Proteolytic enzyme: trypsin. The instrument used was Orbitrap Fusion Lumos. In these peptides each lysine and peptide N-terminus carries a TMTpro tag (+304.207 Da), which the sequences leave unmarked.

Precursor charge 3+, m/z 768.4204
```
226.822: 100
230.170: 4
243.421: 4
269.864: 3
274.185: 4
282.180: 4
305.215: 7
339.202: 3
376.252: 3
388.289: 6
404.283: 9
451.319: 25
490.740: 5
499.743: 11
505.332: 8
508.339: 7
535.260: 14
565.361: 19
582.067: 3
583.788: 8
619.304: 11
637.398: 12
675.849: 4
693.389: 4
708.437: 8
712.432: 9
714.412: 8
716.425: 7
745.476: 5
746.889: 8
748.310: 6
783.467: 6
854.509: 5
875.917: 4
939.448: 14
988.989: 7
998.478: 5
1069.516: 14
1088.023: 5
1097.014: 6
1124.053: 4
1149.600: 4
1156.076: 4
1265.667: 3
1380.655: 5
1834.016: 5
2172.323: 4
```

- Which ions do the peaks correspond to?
  internal PAL (282.18); tag ion (305.22); b1 (376.25); y1 (451.32); y2 (508.34); y3 (565.36); y4 (712.43); y5 (783.47); y6 (854.51); b7 (998.48); b8 (1069.52)

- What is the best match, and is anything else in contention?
  ATGTSEM[+15.9949]APALVAAFGGK
Match confidence: 99%

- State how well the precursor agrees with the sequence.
  The expected m/z is 768.4235, making the error -4.1 ppm.

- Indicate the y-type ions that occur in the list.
  y1, y2, y3, y4, y5 and y6.